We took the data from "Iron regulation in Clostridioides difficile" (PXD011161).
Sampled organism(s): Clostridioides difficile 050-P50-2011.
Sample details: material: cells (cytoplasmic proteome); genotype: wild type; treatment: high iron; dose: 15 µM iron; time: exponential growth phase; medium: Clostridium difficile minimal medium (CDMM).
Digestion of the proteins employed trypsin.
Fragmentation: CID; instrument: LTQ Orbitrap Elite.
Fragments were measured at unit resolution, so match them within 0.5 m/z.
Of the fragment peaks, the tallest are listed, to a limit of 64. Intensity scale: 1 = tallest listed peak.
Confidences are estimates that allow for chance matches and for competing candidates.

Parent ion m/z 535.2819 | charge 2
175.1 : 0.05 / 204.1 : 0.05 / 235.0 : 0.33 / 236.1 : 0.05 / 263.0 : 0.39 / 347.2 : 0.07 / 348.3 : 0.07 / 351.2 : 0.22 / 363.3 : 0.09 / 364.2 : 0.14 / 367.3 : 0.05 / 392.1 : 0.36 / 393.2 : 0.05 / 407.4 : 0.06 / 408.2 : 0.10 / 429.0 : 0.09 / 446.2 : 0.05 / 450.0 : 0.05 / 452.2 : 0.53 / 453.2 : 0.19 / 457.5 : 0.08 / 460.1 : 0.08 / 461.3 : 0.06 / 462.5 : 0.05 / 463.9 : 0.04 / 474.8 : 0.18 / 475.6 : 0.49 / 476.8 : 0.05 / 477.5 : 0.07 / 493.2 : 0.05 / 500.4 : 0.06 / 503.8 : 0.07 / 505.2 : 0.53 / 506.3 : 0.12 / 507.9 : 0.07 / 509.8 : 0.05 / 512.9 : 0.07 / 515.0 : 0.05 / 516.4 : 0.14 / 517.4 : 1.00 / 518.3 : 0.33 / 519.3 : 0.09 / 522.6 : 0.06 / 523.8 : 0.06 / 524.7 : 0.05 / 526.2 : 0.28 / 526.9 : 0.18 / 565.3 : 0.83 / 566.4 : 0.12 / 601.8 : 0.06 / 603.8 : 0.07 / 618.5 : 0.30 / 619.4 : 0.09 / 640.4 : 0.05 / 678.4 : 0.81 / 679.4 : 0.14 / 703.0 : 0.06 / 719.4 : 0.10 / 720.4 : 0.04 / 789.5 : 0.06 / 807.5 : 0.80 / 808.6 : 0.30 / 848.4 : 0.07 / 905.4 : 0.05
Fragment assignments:
| m/z | ion |
|---|---|
| 204.1 | y2+ |
| 235.0 | a2+ |
| 263.0 | b2+ |
| 351.2 | y3+ |
| 364.2 | a3+ |
| 392.1 | b3+ |
| 393.2 | b3+ iso1 |
| 452.2 | y4+ |
| 453.2 | y4+ iso1 |
| 505.2 | b4+ |
| 506.3 | b4+ iso1 |
| 526.2 | parent-H2O++ |
| 565.3 | y5+ |
| 566.4 | y5+ iso1 |
| 678.4 | y6+ |
| 679.4 | y6+ iso1 |
| 719.4 | b6+ |
| 720.4 | b6+ iso1 |
| 789.5 | y7-H2O+ |
| 807.5 | y7+ |
| 808.6 | y7+ iso1 |
| 848.4 | b7-H2O+ |
| 905.4 | b8-H2O+ |
Candidate: DFEILTFGK
Match probability: 99%
Other possibilities: none found
Mass error: +0.1 ppm | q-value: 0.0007